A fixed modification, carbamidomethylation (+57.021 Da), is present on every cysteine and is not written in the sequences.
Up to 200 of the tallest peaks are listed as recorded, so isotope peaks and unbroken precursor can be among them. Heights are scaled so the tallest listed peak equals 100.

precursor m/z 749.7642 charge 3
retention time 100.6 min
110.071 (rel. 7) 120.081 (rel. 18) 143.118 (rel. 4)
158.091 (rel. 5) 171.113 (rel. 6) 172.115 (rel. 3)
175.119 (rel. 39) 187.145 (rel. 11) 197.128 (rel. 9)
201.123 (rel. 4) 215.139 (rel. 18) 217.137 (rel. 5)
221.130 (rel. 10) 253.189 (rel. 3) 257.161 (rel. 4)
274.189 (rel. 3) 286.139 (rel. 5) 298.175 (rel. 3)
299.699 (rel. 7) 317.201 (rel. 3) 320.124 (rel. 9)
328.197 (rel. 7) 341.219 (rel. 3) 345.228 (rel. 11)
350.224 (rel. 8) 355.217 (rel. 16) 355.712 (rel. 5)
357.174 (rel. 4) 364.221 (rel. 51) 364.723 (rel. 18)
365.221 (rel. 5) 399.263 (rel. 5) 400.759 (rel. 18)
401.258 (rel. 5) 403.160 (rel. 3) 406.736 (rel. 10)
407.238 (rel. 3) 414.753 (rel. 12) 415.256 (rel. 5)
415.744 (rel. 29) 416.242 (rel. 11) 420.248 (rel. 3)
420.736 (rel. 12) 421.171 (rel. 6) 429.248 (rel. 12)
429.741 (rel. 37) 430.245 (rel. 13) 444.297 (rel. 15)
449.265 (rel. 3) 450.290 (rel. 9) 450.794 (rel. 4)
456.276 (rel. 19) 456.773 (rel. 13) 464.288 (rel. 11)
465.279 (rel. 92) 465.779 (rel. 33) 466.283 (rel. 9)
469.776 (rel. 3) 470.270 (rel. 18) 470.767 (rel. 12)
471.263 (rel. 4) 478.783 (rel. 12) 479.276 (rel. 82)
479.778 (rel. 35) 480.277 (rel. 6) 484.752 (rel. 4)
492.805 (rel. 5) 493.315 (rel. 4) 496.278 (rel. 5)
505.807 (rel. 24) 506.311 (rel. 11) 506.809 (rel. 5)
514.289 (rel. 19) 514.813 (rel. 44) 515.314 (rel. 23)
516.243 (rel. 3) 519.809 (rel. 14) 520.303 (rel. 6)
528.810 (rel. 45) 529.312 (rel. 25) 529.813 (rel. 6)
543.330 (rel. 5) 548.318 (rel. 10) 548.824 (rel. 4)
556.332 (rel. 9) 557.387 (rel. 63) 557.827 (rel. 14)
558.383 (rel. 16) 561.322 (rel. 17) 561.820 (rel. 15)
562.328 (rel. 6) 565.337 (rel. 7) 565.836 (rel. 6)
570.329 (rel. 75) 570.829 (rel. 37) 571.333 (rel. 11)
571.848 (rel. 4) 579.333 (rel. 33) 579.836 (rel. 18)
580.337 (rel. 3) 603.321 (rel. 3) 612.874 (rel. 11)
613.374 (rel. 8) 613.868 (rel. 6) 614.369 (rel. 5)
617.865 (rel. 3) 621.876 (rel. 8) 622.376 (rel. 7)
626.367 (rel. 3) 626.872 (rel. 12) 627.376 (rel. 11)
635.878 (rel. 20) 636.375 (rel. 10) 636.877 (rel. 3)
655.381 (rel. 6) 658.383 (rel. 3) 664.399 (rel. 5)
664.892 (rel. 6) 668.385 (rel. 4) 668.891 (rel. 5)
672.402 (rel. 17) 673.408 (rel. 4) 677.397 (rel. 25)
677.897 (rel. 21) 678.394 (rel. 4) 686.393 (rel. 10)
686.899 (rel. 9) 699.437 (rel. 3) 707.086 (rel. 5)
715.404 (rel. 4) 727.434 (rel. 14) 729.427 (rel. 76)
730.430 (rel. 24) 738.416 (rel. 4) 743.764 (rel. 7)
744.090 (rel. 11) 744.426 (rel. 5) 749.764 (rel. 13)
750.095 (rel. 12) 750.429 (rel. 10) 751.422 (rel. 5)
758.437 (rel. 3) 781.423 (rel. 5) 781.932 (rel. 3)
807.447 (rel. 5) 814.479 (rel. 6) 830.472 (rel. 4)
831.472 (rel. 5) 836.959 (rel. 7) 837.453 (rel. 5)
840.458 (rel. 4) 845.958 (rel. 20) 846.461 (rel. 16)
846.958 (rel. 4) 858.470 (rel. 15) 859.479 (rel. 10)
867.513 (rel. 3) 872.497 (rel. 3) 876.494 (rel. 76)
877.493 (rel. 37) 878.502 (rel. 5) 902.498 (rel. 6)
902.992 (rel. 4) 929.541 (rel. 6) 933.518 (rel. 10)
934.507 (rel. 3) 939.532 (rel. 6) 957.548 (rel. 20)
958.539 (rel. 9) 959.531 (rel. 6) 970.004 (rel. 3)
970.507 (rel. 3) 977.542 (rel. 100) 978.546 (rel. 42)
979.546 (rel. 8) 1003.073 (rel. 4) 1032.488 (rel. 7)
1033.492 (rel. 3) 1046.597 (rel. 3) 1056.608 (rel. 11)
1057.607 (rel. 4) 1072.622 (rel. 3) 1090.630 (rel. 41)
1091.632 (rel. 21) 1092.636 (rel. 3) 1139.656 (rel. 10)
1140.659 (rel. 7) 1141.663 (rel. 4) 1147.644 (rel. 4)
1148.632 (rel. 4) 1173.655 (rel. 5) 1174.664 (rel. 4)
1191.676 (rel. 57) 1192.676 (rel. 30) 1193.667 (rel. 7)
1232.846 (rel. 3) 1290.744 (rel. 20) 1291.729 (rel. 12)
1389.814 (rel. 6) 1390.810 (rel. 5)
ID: EIK(+28.03)DGK(+28.03)MVVTLTFGDIVAVR, high
Mods: dimethylation on K3 and dimethylation on K6 | Precursor mass error: -0.0 ppm | Matched intensity: 67% | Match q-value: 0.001 | Protein: Fatty acid-binding protein, brain (Fabp7, P51880) | Measured neutral mass: 2246.271 Da | Residues the ladder does not order: E1-I2, G5-K6
Assigned peaks: immonium F (120.08) | internal-VA-CO (143.12) | y1-NH3+ (158.09) | internal-VA (171.11) | y1+ (175.12) | internal-VT (201.12) | a2+ (215.14) | y2-NH3+ (257.16) | y2+ (274.19) | internal-GDI (286.14) | internal-FGD (320.12) | y3-NH3+ (328.20) | y3+ (345.23) | b6-H2O++ (355.22) | b6-NH3++ (355.71) | b6++ (364.22) | b6++ 13C (364.72) | b6++ 13C2 (365.22) | b3+ (399.26) | internal-VTLT (415.26) | b7-H2O++ (420.74) | internal-TFGD (421.17) | b7++ (429.74) | b7++ 13C (430.25) | y4+ (444.30) | b8-H2O++ (470.27) | b8++ (479.28) | b8++ 13C (479.78) | b8++ 13C2 (480.28) | b4-H2O+ (496.28) | b4+ (514.29) | b9-H2O++ (519.81) | b9-NH3++ (520.30) | b9++ (528.81) | b9++ 13C (529.31) | b9++ 13C2 (529.81) | y5+ (557.39) | b10-H2O++ (570.33) | b10-H2O++ 13C (570.83) | b10-H2O++ 13C2 (571.33) | b10++ (579.33) | b10++ 13C (579.84) | b10++ 13C2 (580.34) | b11-H2O++ (626.87) | b11-H2O++ 13C (627.38) | b11++ (635.88) | b11++ 13C (636.38) | b11++ 13C2 (636.88) | y6-NH3+ (655.38) | y6+ (672.40) | y6+ 13C (673.41) | b12-H2O++ (677.40) | b12-H2O++ 13C (677.90) | b12-H2O++ 13C2 (678.39) | b12++ (686.39) | b12++ 13C (686.90) | a6+ (699.44) | b6+ (727.43) | y7+ (729.43) | y7+ 13C (730.43) | precursor-H2O+++ (743.76) | precursor+++ (749.76) | precursor+++ 13C (750.10) | precursor+++ 13C2 (750.43) | b13-NH3++ (751.42) | y15-NH3++ (830.47) | b15-H2O++ (836.96) | b7-H2O+ (840.46) | b15++ (845.96) | b15++ 13C (846.46) | b15++ 13C2 (846.96) | b7+ (858.47) | b7+ 13C (859.48) | y16++ (867.51) | y8+ (876.49) | y8+ 13C (877.49) | y8+ 13C2 (878.50) | b16++ (902.50) | b16++ 13C (902.99) | b8-H2O+ (939.53) | b8+ (957.55) | y9+ (977.54) | y9+ 13C (978.55) | y9+ 13C2 (979.55) | y18++ (1003.07) | b9+ (1056.61) | b9+ 13C (1057.61) | y10-H2O+ (1072.62) | y10+ (1090.63) | y10+ 13C (1091.63) | y10+ 13C2 (1092.64) | b10-H2O+ (1139.66) | b10-H2O+ 13C (1140.66) | b10-H2O+ 13C2 (1141.66) | y11-H2O+ (1173.66) | y11-H2O+ 13C (1174.66) | y11+ (1191.68) | y11+ 13C (1192.68) | y12+ (1290.74) | y13+ (1389.81) | y13+ 13C (1390.81)

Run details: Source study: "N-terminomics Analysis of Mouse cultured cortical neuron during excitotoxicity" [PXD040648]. Sample from Mus musculus. Protease for the digest: trypsin. Instrument and fragmentation method: LTQ Orbitrap, HCD.